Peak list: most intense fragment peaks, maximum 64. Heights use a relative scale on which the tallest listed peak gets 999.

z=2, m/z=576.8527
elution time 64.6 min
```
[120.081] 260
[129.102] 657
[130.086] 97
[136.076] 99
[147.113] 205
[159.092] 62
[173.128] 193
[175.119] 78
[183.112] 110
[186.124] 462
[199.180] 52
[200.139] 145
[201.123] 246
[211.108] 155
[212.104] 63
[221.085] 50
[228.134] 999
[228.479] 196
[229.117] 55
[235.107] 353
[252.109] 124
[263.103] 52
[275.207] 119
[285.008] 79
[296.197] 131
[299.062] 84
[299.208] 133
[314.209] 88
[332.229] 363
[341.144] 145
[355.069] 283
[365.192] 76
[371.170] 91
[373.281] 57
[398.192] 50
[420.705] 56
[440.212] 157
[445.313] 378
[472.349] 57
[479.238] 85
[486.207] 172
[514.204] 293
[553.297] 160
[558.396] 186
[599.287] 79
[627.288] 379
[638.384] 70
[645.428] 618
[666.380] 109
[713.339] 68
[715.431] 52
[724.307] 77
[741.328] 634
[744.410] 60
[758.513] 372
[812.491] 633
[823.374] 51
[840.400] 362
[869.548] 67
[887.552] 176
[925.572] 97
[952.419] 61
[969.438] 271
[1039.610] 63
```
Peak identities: y1 147.113, y3 373.281, y4 472.349, y6 715.431, y7 812.491, y8 925.572, y9 1039.610, b2 228.134, y1-H2O 129.102, y1-NH3 130.086, b2-NH3 211.108, a2 200.139, int(PNE) 341.144, int(PNEV) 440.212, int(PNEVL) 553.297, int(PNEVLL) 666.380
Candidate: INIPNEVLLK, probability 0.99
Modified residues: none; Error: -0.5 ppm; Protein: Zinc finger protein 518A (ZNF518A, Q6AHZ1); Protein's organism: Homo sapiens
Another precursor seems to contribute: DFNHINVELSLLGKK (3+, m/z 576.32): b2 263.103, y2 275.207, y3 332.229, y4 445.313, b4 514.204, y5 558.396, b5 627.288, y6 645.428, b6 741.328, y7 758.513, b7 840.400, y8 887.552, b8 969.438

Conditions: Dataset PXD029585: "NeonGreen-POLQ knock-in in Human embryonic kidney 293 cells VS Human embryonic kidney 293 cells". The sample was prepared from Homo sapiens. Recorded for this sample: strain: HEK-293T; material: nuclear extract; extract: mNeonGreen-Trap immunoprecipitation. The protein sample was treated with trypsin for digestion. Mass spectrometer: Orbitrap Exploris 480. Fragmentation method: HCD.